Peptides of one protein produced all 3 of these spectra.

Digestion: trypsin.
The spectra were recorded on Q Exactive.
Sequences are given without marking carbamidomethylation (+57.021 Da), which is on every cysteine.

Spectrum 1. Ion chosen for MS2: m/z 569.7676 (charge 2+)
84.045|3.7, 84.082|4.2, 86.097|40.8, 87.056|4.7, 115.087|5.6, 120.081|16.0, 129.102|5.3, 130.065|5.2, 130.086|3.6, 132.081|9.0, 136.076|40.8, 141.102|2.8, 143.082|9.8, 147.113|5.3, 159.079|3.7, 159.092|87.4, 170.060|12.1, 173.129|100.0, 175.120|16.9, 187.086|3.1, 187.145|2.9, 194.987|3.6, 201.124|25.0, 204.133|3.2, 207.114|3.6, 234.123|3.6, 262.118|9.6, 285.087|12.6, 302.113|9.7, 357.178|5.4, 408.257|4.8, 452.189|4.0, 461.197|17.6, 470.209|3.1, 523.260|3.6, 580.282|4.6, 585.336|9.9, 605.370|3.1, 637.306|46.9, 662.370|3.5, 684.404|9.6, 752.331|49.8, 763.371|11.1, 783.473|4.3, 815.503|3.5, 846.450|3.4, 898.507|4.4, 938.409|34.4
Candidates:
* SLWDGGNAYR	99%
Marked peaks:
  173.129 a2
  159.092 imm. W
  752.331 y7
  637.306 y6
  136.076 imm. Y
  86.097 imm. L/I
  938.409 y8
  201.124 b2
  461.197 y8-NH3++
  175.120 y1
  302.113 internal-WD
  87.056 imm. N
  580.282 y5
  523.260 y4

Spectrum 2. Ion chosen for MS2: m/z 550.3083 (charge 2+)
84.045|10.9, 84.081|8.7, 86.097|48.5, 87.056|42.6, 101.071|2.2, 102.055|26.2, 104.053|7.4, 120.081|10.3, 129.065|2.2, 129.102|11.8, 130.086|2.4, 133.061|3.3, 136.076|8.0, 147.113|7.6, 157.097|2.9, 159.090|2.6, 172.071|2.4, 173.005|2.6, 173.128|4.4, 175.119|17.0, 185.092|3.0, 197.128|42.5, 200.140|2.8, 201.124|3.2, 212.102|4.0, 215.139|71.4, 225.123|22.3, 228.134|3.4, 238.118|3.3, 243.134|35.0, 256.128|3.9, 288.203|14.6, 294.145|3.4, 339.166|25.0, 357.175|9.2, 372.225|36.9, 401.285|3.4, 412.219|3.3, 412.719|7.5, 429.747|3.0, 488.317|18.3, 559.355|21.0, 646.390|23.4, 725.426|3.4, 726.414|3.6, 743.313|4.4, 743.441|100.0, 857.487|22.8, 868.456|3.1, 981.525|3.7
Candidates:
* ELNPSASIIR	99%
Marked peaks:
  743.441 y7
  215.139 a2
  86.097 imm. L/I
  87.056 imm. N
  372.225 y7++
  243.134 b2
  102.055 a1
  339.166 b3-H2O
  646.390 y6
  857.487 y8
  225.123 b2-H2O
  559.355 y5
  488.317 y4
  175.119 y1
  288.203 y2
  84.045 imm. E-H2O
  357.175 b3
  173.128 internal-SI-CO
  212.102 internal-NP
  256.128 internal-PSA
  726.414 y7-NH3
  228.134 internal-LN
  401.285 y3
  725.426 y7-H2O
  238.118 internal-PSA-H2O
  412.219 internal-LNPS
  201.124 internal-SI
  185.092 internal-PS
  157.097 internal-PS-CO
  200.140 internal-LN-CO

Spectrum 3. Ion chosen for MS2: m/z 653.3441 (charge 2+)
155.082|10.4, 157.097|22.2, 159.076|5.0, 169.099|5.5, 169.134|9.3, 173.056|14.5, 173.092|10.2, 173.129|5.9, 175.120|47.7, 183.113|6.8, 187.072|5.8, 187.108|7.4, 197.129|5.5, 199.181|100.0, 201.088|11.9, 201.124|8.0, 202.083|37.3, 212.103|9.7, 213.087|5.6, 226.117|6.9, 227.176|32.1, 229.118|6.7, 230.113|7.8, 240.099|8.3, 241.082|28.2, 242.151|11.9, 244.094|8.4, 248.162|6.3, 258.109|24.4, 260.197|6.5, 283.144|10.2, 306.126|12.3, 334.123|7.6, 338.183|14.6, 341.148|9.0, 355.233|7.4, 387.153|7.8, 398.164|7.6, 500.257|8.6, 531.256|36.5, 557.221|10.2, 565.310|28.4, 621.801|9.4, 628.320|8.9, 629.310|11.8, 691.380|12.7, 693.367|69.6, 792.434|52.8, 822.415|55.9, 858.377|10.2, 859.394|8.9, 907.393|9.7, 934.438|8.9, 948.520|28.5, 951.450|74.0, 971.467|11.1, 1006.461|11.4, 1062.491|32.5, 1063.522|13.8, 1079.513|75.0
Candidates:
* LIQEEGANLYR	99%
Marked peaks:
  199.181 a2
  1079.513 y9
  951.450 y8
  693.367 y6
  822.415 y7
  175.120 y1
  531.256 y9-H2O++
  1062.491 y9-NH3
  227.176 b2
  565.310 y4
  258.109 internal-QE
  338.183 y2
  242.151 internal-IQ
  934.438 y8-NH3
  240.099 internal-QE-H2O
  230.113 internal-QE-CO
  387.153 internal-QEE
  355.233 b3
  187.072 internal-EG
  159.076 internal-EG-CO

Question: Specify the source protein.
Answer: CobW C-terminal domain-containing protein (THAPSDRAFT_3054, B8BW41, Thalassiosira pseudonana).

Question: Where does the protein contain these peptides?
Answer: ELNPSASIIR (182-191), LIQEEGANLYR (256-266), SLWDGGNAYR (357-366).

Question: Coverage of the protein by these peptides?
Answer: 31 of 391 residues (8%).